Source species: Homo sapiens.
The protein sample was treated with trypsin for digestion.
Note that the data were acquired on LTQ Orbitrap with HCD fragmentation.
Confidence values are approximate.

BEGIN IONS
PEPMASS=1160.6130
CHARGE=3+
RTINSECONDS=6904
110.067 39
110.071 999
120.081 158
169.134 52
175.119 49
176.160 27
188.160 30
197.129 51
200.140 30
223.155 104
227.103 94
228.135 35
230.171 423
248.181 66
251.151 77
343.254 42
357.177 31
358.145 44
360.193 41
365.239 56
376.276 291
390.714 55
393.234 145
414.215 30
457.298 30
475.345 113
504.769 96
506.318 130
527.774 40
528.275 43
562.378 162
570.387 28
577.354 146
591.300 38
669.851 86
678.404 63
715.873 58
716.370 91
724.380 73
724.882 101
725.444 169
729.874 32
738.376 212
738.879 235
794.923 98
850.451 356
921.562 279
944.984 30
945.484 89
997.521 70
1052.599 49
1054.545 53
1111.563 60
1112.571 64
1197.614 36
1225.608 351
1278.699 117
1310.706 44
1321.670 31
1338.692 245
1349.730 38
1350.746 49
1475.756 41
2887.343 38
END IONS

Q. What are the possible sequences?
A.
- [TMT6plex]-YLATGDFGGNLHIWNLEAPEMPVYSVK[TMT6plex] [0.99]

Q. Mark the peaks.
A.
110.071  H immonium
120.081  F immonium
169.134  internal PV-CO
197.129  internal PV
200.140  internal NL-CO
223.155  internal LH-CO
227.103  internal PE
228.135  internal NL
230.171  intact tag
251.151  internal LH
357.177  internal NLE
358.145  internal PEM
360.193  internal PVY
365.239  a1
376.276  y1
393.234  b1
414.215  internal IWN
475.345  y2
506.318  b2
562.378  y3
577.354  b3
678.404  b4
725.444  y4
738.376  b12^2
738.879  b12^2 iso1
794.923  b13^2
850.451  b6
921.562  y6
944.984  b15^2
997.521  b7
1052.599  y7
1054.545  b8
1111.563  b9
1112.571  b9 iso1
1197.614  a10
1225.608  b10
1278.699  y9
1321.670  b11-NH3
1338.692  b11
1349.730  y10
1475.756  b12

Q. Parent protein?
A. Dynein axonemal assembly factor 10 (DNAAF10, Q96MX6), residues 82 to 108.

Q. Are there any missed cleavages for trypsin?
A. No missed sites.